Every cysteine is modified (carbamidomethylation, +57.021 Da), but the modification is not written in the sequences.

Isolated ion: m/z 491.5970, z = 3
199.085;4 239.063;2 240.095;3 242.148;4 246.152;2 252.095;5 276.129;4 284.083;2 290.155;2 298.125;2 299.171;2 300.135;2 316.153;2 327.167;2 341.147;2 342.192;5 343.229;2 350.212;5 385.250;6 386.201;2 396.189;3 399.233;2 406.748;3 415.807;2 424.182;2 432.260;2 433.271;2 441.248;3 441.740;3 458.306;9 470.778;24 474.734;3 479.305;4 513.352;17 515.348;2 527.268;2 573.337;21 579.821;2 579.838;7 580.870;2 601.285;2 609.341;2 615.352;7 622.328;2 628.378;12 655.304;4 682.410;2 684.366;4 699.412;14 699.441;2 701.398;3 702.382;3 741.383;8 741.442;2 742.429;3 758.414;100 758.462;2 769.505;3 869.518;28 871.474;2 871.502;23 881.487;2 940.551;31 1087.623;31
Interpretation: ENAAFAGLADKPIR, secure, 99%
PTMs: none; Calculated monoisotopic mass: 1471.7783 Da; Mass error: -6.2 ppm; Cleavages seen: 10 of 13; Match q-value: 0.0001; Protein: Methyltransferase (CCNA_01246, A0A0H3C7H4); Position in protein: 170-183; Protein's organism: Caulobacter vibrioides; Observed mass: 1471.769 Da
Fragment ions:
| m/z | ion |
|---|---|
| 242.148 | internal AGL |
| 350.212 | y6 2+ |
| 385.250 | y3 |
| 406.748 | y7 2+ |
| 470.778 | y9 2+ |
| 513.352 | y4 |
| 579.838 | y11 2+ |
| 615.352 | y12 2+ |
| 628.378 | y5 |
| 699.412 | y6 |
| 869.518 | y8 |
| 940.551 | y9 |
| 1087.623 | y10 |

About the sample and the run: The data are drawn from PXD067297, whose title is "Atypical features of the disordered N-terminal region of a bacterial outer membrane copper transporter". The sample is from Caulobacter vibrioides NA1000. Sample details: strain: NA1000; medium: PYE. Proteolysis was carried out with trypsin. Measurements were performed with timsTOF Pro as the instrument.